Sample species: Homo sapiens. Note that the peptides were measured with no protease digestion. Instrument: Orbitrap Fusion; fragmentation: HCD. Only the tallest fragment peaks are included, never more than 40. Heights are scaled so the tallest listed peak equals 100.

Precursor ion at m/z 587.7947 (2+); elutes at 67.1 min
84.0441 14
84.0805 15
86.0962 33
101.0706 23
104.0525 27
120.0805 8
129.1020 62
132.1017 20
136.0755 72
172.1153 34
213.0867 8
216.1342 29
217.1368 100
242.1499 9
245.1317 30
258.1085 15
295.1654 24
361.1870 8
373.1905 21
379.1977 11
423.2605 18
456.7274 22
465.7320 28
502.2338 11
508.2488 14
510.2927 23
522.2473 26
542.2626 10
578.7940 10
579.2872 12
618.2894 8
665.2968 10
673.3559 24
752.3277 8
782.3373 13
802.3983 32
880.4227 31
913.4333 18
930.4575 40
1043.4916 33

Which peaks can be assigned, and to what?
  132.1017 y1 +L
  295.1654 y2 +Y
  423.2605 y3 +K
  510.2927 y4 +S
  673.3559 y5 +Y
  802.3983 y6 +E
  930.4575 y7 +Q
  465.7320 y7++
  245.1317 b2 +ML
  373.1905 b3 +Q
  502.2338 b4 +E
  665.2968 b5 +Y
  752.3277 b6 +S
  880.4227 b7 +K
  1043.4916 b8 +Y
  522.2473 b8++
  913.4333 y7-NH3
  456.7274 y7-H2O++
  217.1368 a2
  578.7940 precursor-H2O++
  579.2872 precursor-NH3++
  216.1342 SK internal
  242.1499 LQ internal
  258.1085 QE internal
  361.1870 YSK-H2O internal
  379.1977 YSK internal
  542.2626 YSKY internal
  84.0441 imm E-H2O
  84.0805 imm K-NH3
  86.0962 imm L/I
  101.0706 imm Q
  104.0525 imm M
  136.0755 imm Y

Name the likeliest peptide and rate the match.
MLQEYSKYL
Reliability: very strong

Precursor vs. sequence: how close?
Error +0.7 ppm vs. calculated m/z 587.7943.

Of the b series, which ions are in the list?
b2, b3, b4, b5, b6, b7 and b8.

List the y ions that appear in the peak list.
y1, y2, y3, y4, y5, y6 and y7.

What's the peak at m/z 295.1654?
The m/z 295.1654 peak is y2, meaning the last 2 residues (YL), charge 1+.